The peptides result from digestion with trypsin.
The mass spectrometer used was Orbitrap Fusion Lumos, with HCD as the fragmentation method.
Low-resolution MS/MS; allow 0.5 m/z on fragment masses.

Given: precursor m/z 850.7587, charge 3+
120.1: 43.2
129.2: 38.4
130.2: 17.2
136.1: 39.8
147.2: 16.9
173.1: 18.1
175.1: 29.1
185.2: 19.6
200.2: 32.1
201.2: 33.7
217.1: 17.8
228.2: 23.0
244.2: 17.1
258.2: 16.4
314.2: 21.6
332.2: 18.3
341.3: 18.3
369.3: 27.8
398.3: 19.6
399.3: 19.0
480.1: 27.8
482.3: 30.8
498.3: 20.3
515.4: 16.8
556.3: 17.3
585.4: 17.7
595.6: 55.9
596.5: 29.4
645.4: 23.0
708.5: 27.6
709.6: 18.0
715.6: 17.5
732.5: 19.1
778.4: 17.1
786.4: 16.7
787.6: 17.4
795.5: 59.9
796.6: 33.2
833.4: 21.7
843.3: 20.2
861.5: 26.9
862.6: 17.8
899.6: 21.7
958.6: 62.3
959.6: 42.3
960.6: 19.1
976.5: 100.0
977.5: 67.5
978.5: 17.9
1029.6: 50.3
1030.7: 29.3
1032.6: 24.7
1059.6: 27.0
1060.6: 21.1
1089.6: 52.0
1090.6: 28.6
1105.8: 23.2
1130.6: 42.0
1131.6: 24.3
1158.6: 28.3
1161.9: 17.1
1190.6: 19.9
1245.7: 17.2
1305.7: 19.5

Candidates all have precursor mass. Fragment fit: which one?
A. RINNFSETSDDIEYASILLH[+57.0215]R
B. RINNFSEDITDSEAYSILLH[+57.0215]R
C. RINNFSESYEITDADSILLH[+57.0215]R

Select B (RINNFSEDITDSEAYSILLH[+57.0215]R).

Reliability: 90%
Ions assigned: 976.5 b8, 977.5 b8 iso1, 958.6 y7, 795.5 y6, 595.6 y4 or b10^2+, 1089.6 b9, 1029.6 y8, 120.1 Imm-F, 959.6 y7 iso1, 136.1 Imm-Y, 129.2 a1, 796.6 y6 iso1, 482.3 y3, 1030.7 y8 iso1, 175.1 y1, 1090.6 b9 iso1, 1158.6 y9, 369.3 y2, 708.5 y5, 861.5 b7, 645.4 b5, 498.3 b4, 1190.6 b10, 185.2 y2^2+, 398.3 y6^2+, 1305.7 b11, 732.5 b6, 862.6 b7 iso1, 1245.7 y10, 515.4 y8^2+